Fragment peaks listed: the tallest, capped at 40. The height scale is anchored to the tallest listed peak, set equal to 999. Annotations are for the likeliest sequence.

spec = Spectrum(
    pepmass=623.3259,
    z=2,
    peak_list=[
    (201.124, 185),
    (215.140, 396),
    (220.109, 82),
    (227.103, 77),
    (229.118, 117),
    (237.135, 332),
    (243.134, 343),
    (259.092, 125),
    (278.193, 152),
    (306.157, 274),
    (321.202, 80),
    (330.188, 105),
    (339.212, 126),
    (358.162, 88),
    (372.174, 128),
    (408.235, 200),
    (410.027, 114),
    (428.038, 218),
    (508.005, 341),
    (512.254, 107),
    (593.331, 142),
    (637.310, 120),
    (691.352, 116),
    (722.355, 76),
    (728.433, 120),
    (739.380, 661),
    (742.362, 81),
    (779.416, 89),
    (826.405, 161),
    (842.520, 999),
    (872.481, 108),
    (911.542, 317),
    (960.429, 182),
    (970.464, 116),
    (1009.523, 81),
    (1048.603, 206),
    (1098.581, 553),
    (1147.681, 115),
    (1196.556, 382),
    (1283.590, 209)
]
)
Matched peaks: y2 (278.193); y8 (842.520); y9 (1009.523); b2 (237.135); y7-NH3 (728.433); y9-H3PO4 (911.542); y10-H3PO4 (1048.603); b3-H3PO4 (306.157)
Potential peptides:
1) VHS[Phospho]PPASLVPR[Label:13C(6)]	85%
2) none of these	15%
PTMs: phosphorylation on S3 and a heavy SILAC label on R11
Theoretical neutral mass: 1244.6374 Da
Mass error: -0.1 ppm
Matched intensity: 29%
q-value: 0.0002
Protein: Mini-chromosome maintenance complex-binding protein (MCMBP, Q9BTE3)
Position in protein: 296-306
Taxon: Homo sapiens
Observed mass: 1244.637 Da
Order taken from the database: V1-H2, P4-V9, P10-R11

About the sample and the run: Sample origin: Homo sapiens. Proteins were proteolysed with trypsin. What were the spectra measured on? Q Exactive HF-X. The peak lists were processed by MaxQuant, which moves fragments of known charge to their 1+ m/z.